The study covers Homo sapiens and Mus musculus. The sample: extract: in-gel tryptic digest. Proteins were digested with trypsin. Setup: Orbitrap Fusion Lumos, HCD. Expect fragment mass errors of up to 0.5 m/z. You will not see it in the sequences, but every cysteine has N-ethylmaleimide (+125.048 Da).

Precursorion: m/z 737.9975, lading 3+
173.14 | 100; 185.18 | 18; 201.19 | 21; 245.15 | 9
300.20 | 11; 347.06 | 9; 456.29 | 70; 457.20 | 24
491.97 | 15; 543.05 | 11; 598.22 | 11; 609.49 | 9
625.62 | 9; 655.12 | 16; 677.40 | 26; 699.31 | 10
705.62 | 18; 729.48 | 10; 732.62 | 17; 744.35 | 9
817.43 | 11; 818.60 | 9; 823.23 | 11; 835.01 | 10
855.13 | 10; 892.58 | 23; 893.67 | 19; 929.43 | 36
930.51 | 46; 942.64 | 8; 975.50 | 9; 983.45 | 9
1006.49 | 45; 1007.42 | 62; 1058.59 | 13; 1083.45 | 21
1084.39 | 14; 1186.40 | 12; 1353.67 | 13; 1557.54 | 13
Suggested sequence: TVCDWETGHEPFNDPALR, good
Modifications: only the fixed ones
Chemical formula: C97H138N26O32S
Theoretical neutral mass: 2210.9691 Da
Error: +0.7 ppm
Backbone bonds with an ion: 8 of 17
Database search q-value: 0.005
Order taken from the database: T1-V2, W5-E6, T7-G8, P11-D14, P15-R18
Assignments:
173.14 | 100 a2; 185.18 | 18 unknown; 201.19 | 21 b2; 245.15 | 9 unknown
300.20 | 11 unknown; 347.06 | 9 unknown; 456.29 | 70 y4; 457.20 | 24 y4 M+1
491.97 | 15 unknown; 543.05 | 11 unknown; 598.22 | 11 y10++; 609.49 | 9 unknown
625.62 | 9 unknown; 655.12 | 16 unknown; 677.40 | 26 y12++; 699.31 | 10 unknown
705.62 | 18 unknown; 729.48 | 10 unknown; 732.62 | 17 unknown; 744.35 | 9 unknown
817.43 | 11 unknown; 818.60 | 9 unknown; 823.23 | 11 unknown; 835.01 | 10 y14++
855.13 | 10 unknown; 892.58 | 23 y15++; 893.67 | 19 unknown; 929.43 | 36 y8
930.51 | 46 unknown; 942.64 | 8 unknown; 975.50 | 9 unknown; 983.45 | 9 unknown
1006.49 | 45 y16++; 1007.42 | 62 unknown; 1058.59 | 13 y9; 1083.45 | 21 unknown
1084.39 | 14 unknown; 1186.40 | 12 unknown; 1353.67 | 13 y12; 1557.54 | 13 unknown